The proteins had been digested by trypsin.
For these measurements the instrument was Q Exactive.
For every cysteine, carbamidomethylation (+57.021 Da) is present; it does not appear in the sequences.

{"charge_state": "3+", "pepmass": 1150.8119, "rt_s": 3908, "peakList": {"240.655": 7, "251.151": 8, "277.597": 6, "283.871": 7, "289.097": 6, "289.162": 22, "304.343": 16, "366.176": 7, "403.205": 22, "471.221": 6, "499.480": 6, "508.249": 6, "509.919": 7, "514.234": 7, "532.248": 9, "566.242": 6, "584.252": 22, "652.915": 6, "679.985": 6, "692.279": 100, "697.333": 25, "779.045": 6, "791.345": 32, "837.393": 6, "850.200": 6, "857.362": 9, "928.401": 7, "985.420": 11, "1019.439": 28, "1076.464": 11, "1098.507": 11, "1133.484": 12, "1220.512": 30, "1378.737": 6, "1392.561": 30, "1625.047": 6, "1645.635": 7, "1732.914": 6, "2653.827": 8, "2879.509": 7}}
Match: IHDSMICAGLDQGGIDSCQGDSGGPMVCENGGR
Assignment confidence: near certain, 99%
PTMs: only the fixed ones
Calculated monoisotopic mass: 3449.4163 Da
Mass error: -0.7 ppm
Cleavages seen: 18 of 32
Neutral mass: 3449.414 Da
Annotated peaks: [(692.279, "y6+"), (791.345, "y7+"), (1392.561, "y14+"), (1220.512, "y12+"), (1019.439, "y9+"), (697.333, "b6+"), (403.205, "y4+"), (584.252, "b5+"), (289.162, "y3+"), (1133.484, "y11+"), (1076.464, "y10+"), (985.420, "b9+"), (1098.507, "b10+"), (532.248, "y5+"), (857.362, "b7+"), (251.151, "b2+"), (366.176, "b3+"), (928.401, "b8+"), (514.234, "y5-H2O+"), (289.097, "internal-CQ"), (566.242, "b5-H2O+")]